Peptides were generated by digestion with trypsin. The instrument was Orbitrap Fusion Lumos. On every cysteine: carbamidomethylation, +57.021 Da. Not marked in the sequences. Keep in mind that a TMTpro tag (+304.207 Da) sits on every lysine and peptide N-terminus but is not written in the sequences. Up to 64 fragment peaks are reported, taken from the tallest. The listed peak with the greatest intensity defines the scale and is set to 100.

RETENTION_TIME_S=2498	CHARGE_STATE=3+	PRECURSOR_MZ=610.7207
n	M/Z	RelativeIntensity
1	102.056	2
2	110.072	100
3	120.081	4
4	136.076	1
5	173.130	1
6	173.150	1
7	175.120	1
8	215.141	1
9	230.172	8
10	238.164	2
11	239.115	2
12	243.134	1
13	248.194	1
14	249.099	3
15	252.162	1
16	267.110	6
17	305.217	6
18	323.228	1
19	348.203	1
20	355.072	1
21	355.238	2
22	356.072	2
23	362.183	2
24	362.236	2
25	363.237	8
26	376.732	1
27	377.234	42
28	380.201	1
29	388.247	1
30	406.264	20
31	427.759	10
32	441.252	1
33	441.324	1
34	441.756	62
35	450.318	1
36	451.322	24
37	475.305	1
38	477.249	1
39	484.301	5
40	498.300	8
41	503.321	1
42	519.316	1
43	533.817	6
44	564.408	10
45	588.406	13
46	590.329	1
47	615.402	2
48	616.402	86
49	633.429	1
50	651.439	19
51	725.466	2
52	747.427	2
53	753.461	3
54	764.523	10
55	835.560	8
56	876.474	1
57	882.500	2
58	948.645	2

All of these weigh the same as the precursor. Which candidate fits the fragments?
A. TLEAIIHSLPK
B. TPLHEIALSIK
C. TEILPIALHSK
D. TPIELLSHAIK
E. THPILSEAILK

TPLHEIALSIK, option B.

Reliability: 99%
Matched peaks: {"110.072": "Imm-H", "616.402": "b3", "441.756": "b5^2", "377.234": "b4^2", "451.322": "y1", "406.264": "b1", "651.439": "y3", "588.406": "a3", "764.523": "y4", "564.408": "y2", "835.560": "y5", "498.300": "b6^2", "305.217": "intact tag", "533.817": "b7^2", "267.110": "internal-HE", "249.099": "internal-HE-H2O", "753.461": "b4", "948.645": "y6", "882.500": "b5", "102.056": "Imm-E", "239.115": "internal-HE-CO", "725.466": "a4", "503.321": "b2", "477.249": "internal-PLHE", "215.141": "internal-EI-CO", "243.134": "internal-EI", "633.429": "y3-H2O", "590.329": "internal-PLHEI", "348.203": "internal-PLH"}